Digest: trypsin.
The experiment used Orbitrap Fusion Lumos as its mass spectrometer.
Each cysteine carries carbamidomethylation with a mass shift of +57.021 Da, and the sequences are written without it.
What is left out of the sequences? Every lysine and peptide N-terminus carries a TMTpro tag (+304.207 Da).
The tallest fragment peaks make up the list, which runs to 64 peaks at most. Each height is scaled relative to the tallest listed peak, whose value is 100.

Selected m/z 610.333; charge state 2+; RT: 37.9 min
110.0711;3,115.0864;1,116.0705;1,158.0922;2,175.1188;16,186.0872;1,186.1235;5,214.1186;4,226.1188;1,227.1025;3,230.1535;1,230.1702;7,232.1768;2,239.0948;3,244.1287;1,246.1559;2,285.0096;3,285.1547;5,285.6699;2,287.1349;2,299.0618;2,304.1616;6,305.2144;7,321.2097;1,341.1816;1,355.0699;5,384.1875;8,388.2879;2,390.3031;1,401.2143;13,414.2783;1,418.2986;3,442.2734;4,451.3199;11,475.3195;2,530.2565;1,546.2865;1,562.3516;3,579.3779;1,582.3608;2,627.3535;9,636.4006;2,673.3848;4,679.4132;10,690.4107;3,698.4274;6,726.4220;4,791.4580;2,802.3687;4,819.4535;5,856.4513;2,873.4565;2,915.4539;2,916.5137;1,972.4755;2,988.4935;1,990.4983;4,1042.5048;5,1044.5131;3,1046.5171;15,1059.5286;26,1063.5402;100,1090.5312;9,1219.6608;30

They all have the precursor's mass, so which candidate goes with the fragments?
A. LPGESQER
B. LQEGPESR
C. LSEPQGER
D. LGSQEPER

D. b and y ions that find a matching peak: 5 for A, 3 for B, 5 for C and 11 for D.

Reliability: 99%
Annotation:
  1219.66 prec
  175.12 y1
  401.21 y3
  384.19 y3-NH3
  305.21 cleaved tag
  304.16 y2
  819.45 b5
  673.38 b4-NH3
  802.37 y7
  418.30 b1
  562.35 b3
  690.41 b4
  158.09 y1-NH3
  287.13 y2-NH3
  791.46 a5
  475.32 b2
  916.51 b6
  390.30 a1
  530.26 y4